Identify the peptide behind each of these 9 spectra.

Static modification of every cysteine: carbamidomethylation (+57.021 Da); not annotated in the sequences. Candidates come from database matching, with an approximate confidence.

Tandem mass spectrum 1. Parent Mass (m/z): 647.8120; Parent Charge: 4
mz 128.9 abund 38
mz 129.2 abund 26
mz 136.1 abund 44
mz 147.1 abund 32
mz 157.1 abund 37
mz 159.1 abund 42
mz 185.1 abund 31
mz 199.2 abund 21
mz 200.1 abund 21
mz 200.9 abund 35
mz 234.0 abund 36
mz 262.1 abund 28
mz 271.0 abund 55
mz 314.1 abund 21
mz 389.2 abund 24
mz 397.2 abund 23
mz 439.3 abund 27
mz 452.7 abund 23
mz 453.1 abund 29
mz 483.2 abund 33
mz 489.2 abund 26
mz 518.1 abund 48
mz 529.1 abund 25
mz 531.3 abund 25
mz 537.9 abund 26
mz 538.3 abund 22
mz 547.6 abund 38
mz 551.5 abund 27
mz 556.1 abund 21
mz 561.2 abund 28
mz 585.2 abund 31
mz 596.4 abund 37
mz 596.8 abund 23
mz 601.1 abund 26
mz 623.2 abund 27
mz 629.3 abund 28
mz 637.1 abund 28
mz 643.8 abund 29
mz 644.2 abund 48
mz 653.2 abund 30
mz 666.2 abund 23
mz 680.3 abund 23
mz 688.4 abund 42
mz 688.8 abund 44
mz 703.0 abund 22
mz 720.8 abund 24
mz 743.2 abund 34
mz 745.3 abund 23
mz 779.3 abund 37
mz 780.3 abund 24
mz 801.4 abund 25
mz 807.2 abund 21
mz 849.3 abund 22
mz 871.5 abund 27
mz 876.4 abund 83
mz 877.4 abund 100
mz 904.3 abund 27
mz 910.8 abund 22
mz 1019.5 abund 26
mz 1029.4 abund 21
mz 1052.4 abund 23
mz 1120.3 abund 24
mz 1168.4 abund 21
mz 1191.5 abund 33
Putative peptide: AGASYYGVSDLEALATDTHKFESR 0.99
Chemical formula: C113H170N30O40; Share of listed intensity explained: 21%
Fragment matches: immonium Y 136.1 | y12++ 688.8 | b2 128.9 | y10++ 596.4 | y1-H2O 157.1 | y10 1191.5 | y2 262.1 | y7 904.3 | y8 1019.5 | y9 1120.3 | y5 666.2 | y16++ 910.8 | y4 538.3 | b3 200.1

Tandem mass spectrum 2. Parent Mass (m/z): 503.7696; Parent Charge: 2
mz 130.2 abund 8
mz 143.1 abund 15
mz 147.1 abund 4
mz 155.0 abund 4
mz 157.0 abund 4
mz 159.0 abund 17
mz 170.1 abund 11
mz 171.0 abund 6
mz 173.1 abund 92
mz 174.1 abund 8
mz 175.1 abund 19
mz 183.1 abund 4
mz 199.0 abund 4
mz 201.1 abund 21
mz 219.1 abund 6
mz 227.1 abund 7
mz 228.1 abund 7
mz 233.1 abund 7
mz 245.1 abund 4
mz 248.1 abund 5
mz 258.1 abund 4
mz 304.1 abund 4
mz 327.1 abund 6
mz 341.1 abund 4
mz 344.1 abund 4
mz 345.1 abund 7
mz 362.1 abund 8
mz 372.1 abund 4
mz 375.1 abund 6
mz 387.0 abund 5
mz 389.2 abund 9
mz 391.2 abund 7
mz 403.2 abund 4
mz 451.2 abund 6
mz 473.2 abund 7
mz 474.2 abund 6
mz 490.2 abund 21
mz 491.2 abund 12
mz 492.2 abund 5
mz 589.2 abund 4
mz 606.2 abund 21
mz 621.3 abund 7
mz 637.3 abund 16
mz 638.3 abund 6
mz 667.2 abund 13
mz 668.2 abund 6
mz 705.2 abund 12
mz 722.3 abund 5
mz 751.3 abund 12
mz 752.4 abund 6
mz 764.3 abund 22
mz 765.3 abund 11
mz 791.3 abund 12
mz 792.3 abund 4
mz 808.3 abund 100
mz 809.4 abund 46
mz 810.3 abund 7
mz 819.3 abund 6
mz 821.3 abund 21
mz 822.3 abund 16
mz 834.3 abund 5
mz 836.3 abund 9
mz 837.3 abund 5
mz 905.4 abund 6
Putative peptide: GINTGIFER 0.90
Chemical formula: C44H71N13O14; Share of listed intensity explained: 11%
Fragment matches: y1 175.1 | a2 143.1 | y7 836.3 | y5 621.3 | y3 451.2 | y7-NH3 819.3 | y6 722.3 | y7 M+1 837.3 | y2 304.1 | y1-H2O 157.0

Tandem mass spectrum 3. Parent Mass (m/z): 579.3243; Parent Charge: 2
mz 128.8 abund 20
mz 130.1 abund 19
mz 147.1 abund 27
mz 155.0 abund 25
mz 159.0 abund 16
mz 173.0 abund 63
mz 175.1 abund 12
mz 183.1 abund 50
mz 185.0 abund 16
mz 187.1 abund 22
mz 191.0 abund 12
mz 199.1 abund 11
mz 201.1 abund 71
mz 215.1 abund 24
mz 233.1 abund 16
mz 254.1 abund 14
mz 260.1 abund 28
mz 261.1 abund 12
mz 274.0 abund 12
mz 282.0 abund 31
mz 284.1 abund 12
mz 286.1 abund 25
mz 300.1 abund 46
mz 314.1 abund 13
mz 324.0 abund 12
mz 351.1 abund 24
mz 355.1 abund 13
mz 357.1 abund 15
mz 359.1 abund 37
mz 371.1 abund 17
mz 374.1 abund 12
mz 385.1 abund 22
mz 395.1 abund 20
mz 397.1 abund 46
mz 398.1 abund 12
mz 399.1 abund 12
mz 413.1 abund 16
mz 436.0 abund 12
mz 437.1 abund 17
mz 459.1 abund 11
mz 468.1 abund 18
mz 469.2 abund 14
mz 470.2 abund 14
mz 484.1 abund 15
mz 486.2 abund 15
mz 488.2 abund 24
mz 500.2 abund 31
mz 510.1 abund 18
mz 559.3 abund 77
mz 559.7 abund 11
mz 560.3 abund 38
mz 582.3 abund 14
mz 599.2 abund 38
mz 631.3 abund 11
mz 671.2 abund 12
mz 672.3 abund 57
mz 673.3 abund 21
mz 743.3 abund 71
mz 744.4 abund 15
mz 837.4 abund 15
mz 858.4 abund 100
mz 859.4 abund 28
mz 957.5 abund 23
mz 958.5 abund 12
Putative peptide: WLGELAGQRK 0.99
Chemical formula: C52H84N16O14; Share of listed intensity explained: 35%
Fragment matches: y8 858.4 | y5 559.3 | y6 672.3 | b2 300.1 | b5 599.2 | b2-H2O 282.0 | y8 M+1 859.4 | y1 147.1 | y2-NH3 286.1 | y4 488.2 | y6 M+1 673.3 | b4-H2O 468.1 | b3 357.1 | b8-H2O 837.4 | b4 486.2 | y4-H2O 470.2

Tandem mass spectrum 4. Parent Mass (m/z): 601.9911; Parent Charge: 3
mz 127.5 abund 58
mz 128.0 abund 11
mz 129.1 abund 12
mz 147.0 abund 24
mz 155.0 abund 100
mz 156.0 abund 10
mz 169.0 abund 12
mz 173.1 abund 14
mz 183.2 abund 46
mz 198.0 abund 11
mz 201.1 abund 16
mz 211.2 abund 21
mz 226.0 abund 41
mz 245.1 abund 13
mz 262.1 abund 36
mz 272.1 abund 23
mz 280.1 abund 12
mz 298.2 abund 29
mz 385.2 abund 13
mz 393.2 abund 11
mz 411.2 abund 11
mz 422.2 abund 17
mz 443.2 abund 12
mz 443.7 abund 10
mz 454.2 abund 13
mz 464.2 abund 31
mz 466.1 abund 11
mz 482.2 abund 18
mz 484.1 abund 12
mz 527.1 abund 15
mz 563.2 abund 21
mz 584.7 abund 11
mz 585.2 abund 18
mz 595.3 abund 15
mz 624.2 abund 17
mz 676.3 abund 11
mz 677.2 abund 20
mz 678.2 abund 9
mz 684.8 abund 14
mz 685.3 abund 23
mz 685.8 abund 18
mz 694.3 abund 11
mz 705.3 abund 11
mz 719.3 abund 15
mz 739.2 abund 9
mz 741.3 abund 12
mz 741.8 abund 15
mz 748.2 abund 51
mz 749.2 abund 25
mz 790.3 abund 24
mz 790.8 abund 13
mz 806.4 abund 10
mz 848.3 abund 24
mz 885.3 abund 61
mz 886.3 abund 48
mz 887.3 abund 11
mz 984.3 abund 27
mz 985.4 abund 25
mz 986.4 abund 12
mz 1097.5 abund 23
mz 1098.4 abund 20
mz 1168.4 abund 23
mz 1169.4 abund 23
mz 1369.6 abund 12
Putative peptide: GPAPLSLALVHANVSDDK 0.99
Chemical formula: C79H130N22O26; Share of listed intensity explained: 48%
Fragment matches: b2 155.0 | y8 885.3 | y7 748.2 | b3 226.0 | y2 262.1 | y4 464.2 | y9 984.3 | y7 M+1 749.2 | y1 147.0 | y10 1097.5 | y13++ 685.3 | y11 1168.4 | y5 563.2 | y6 677.2 | y10 M+1 1098.4 | y11++ 585.2 | y14++ 741.8 | y15+++ 527.1 | y2-NH3 245.1 | y8++ 443.2 | a3 198.0 | b9++ 411.2 | b15-H2O++ 705.3 | y6 M+1 678.2

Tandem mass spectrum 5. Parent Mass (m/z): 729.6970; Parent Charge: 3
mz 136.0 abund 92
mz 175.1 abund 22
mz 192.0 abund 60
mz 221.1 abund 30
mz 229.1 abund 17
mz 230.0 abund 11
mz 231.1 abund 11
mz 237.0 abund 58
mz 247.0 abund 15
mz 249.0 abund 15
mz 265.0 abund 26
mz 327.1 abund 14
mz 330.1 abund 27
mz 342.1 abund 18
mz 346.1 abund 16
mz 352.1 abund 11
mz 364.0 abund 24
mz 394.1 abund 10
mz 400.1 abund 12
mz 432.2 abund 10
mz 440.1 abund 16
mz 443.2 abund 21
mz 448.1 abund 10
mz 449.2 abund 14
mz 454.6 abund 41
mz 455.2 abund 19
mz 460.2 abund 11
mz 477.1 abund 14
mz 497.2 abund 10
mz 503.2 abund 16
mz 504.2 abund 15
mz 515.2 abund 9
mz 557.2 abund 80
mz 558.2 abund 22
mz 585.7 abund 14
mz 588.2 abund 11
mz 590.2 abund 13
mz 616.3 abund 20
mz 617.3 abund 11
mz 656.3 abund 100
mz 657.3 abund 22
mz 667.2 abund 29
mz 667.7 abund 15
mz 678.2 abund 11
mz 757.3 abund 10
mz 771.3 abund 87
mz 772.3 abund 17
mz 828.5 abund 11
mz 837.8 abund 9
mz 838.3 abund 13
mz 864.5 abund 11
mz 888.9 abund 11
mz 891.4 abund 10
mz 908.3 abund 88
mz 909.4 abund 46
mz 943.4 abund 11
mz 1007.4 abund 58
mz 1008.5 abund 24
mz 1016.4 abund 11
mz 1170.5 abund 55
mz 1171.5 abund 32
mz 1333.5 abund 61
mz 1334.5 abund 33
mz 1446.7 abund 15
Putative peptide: YTFTDLLYYVHDVPGVER 0.99
Chemical formula: C103H147N23O30; Share of listed intensity explained: 68%
Fragment matches: y6 656.3 | immonium Y 136.0 | y8 908.3 | y7 771.3 | y5 557.2 | y11 1333.5 | a2 237.0 | y9 1007.4 | y10 1170.5 | y8 M+1 909.4 | y8++ 454.6 | y11 M+1 1334.5 | y10 M+1 1171.5 | y11++ 667.2 | b2 265.0 | y9 M+1 1008.5 | y6 M+1 657.3 | y1 175.1 | y5 M+1 558.2 | y4-NH3 443.2 | y7 M+1 772.3 | b2-H2O 247.0 | y12 1446.7 | y10++ 585.7 | y14++ 838.3 | y15++ 888.9 | b14++ 864.5 | y4 460.2 | b3-H2O 394.1 | b12-H2O++ 757.3 | y8-NH3 891.4

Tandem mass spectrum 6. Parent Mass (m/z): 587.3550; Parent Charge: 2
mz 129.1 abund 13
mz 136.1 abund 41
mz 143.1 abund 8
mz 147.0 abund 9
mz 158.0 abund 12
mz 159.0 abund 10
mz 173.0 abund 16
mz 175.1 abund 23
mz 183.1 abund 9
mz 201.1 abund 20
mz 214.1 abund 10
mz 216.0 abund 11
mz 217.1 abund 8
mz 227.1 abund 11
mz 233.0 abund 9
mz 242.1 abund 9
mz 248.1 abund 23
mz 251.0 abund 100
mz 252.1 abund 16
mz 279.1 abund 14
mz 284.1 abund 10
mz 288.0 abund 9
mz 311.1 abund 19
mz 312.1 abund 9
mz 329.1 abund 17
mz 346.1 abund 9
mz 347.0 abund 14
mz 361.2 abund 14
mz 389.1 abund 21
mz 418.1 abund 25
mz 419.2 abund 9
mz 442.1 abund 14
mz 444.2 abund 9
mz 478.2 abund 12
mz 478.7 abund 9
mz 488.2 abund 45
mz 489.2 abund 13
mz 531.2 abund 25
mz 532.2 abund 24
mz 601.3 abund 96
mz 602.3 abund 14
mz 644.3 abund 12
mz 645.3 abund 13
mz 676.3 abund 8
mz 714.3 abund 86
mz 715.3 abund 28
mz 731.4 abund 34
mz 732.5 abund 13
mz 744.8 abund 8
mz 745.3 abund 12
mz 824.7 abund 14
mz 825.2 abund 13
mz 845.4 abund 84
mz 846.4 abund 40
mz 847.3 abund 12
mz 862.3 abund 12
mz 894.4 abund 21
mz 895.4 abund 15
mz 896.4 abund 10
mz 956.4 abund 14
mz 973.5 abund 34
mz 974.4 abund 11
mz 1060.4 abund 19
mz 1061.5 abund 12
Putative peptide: LSQMLLVTLR 0.99
Chemical formula: C52H96N14O14S; Share of listed intensity explained: 50%
Fragment matches: y5 601.3 | y6 714.3 | y7 845.4 | y4 488.2 | y7 M+1 846.4 | y8 973.5 | y6 M+1 715.3 | y1 175.1 | y3 389.1 | b2 201.1 | y9 1060.4 | b3-H2O 311.1 | b3 329.1 | a2 173.0 | y5 M+1 602.3 | y8-NH3 956.4 | b4-H2O 442.1 | y4 M+1 489.2 | y1-NH3 158.0 | y9 M+1 1061.5 | y8 M+1 974.4 | b2-H2O 183.1 | y2 288.0

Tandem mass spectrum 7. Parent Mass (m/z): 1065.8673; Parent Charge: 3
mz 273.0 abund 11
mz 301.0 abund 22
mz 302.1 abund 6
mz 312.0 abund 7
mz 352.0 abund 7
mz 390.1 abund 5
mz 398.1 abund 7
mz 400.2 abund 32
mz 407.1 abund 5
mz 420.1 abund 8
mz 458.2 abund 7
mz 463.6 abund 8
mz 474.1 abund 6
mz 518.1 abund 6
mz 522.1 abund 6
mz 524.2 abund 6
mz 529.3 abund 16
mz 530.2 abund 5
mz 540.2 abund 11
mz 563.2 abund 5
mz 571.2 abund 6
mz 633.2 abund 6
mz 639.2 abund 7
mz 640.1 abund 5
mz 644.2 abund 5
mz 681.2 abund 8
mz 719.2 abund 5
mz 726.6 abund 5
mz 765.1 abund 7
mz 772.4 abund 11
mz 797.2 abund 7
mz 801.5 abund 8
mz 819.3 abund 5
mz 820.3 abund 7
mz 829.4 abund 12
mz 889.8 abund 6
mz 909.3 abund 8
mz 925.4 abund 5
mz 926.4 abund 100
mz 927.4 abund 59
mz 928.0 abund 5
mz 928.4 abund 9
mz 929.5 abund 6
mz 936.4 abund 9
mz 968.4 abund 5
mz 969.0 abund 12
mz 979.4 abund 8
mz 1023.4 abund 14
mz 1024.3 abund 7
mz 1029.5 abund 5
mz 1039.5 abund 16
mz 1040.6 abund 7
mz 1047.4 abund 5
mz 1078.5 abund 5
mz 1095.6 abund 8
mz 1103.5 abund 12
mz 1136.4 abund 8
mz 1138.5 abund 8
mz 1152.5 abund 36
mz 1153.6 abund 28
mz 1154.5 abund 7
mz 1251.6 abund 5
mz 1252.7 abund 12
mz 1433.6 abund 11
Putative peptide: NWVYQQYDYQVQNNTVIIPGGADAAVIR 0.99
Chemical formula: C144H215N39O44; Share of listed intensity explained: 56%
Fragment matches: y10 926.4 | y10 M+1 927.4 | y12 1152.5 | b3 400.2 | y12 M+1 1153.6 | b2 301.0 | y11 1039.5 | y5 529.3 | y9 829.4 | y19++ 969.0 | a2 273.0 | y8 772.4 | y10++ 463.6 | y11 M+1 1040.6 | y4 458.2 | b4 563.2 | y6 644.2 | b6 819.3 | y5 M+1 530.2 | y13 1251.6

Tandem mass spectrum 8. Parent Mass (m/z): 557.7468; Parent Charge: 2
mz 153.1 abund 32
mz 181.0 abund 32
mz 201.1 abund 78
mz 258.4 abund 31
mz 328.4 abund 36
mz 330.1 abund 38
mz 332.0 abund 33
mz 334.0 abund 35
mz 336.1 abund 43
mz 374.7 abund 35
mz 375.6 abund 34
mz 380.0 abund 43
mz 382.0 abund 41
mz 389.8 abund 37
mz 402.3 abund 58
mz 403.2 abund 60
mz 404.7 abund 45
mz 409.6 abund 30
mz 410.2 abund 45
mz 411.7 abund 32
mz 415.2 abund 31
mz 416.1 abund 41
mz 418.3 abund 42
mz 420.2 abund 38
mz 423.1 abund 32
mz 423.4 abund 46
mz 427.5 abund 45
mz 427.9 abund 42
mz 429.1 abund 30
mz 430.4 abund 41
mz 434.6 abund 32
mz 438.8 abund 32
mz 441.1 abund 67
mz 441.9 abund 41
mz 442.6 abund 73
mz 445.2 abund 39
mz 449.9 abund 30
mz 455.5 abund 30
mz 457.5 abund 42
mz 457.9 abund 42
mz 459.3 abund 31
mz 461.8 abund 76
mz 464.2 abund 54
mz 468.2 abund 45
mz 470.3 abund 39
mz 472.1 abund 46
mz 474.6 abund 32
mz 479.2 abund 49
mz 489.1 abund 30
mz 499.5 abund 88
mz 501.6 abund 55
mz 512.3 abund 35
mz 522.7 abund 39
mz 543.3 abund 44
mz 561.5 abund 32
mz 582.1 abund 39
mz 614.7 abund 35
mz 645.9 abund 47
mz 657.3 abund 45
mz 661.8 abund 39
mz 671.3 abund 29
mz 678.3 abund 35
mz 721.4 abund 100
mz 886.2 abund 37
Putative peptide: DLTNTM[+15.9949]M[+15.9949]TR 0.90
Chemical formula: C42H75N13O18S2; Share of listed intensity explained: 8%
Fragment matches: a2 201.1 | b3 330.1 | y7 886.2 | y3 423.1 | y5 671.3

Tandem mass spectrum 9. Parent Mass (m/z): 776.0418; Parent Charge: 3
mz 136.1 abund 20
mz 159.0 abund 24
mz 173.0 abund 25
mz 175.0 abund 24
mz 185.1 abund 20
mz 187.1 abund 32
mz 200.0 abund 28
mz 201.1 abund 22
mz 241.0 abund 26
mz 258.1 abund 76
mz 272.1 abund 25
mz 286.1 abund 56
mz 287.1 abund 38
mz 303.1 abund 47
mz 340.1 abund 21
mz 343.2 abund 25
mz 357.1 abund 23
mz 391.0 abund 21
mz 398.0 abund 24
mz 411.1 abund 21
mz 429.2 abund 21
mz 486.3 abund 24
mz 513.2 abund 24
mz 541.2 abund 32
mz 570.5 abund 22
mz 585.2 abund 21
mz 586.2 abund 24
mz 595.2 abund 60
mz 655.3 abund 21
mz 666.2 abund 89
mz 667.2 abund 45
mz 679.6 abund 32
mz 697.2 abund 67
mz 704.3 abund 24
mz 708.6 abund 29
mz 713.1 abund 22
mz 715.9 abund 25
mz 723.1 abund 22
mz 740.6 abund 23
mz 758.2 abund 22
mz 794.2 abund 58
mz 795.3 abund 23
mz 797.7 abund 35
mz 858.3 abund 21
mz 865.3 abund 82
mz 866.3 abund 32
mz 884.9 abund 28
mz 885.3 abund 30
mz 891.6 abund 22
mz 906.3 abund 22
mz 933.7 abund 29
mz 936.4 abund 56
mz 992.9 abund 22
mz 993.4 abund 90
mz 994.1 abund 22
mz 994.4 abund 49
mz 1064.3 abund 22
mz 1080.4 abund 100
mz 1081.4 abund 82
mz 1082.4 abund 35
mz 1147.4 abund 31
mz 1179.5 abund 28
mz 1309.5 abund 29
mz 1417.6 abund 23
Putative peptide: WVVATFADQEVSGAAQAYEQR 0.98
Chemical formula: C103H152N28O34; Share of listed intensity explained: 48%
Fragment matches: y10 1080.4 | y9 993.4 | y5 666.2 | y10 M+1 1081.4 | y7 865.3 | a2 258.1 | y4 595.2 | y6 794.2 | b2 286.1 | y8 936.4 | y2 303.1 | y10++ 541.2 | b10 1147.4 | y16++ 885.3 | y11 1179.5 | y1 175.0 | immonium W 159.0 | b6 704.3 | y6 M+1 795.3 | a3 357.1 | immonium Y 136.1

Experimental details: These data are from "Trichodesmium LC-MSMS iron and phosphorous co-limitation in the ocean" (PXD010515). The sample was obtained from Trichodesmium erythraeum IMS101. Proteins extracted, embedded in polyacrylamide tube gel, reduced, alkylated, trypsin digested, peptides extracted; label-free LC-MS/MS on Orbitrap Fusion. Digestion protease: trypsin. Tandem mass spectra were obtained on Orbitrap Fusion. MS2 resolution: low (0.5 m/z tolerance).